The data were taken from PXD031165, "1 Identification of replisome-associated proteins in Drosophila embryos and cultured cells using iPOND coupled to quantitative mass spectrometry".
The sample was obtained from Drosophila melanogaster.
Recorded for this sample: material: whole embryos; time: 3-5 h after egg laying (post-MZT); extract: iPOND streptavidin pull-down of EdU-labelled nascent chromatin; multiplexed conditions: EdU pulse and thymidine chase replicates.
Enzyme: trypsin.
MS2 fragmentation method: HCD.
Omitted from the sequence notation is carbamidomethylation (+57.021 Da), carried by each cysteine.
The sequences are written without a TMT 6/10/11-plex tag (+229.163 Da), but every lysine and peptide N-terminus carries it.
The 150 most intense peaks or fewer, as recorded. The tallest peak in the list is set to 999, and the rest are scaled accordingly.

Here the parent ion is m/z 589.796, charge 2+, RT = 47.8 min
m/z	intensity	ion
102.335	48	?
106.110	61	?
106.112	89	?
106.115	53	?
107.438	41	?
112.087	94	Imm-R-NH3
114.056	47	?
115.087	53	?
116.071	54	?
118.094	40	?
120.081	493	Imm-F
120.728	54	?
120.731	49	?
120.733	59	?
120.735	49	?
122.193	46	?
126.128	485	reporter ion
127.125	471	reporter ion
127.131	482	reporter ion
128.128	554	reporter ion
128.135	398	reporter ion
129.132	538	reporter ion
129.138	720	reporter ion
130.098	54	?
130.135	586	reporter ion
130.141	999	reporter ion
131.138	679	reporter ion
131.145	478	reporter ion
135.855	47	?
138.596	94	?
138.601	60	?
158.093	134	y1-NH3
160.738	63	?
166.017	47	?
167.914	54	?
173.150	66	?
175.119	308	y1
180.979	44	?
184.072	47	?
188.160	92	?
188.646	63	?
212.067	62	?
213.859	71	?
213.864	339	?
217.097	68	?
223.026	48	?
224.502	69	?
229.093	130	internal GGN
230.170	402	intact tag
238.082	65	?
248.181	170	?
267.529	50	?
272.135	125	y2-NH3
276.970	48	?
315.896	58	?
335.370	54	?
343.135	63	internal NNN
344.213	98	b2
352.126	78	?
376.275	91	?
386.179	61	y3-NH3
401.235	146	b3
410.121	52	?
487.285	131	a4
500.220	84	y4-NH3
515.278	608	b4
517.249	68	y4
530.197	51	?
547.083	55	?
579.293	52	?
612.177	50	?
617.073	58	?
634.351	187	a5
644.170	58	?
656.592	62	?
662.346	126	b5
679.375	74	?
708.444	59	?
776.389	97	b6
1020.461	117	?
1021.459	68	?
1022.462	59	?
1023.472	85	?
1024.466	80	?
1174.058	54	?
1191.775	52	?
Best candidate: GGGNFNNNR
Match probability: 99%
Chemical formula: C45[13C]4H76N17[15N]O16
Intensity explained: 72%
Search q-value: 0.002
Stretches of unproven order: G1-G2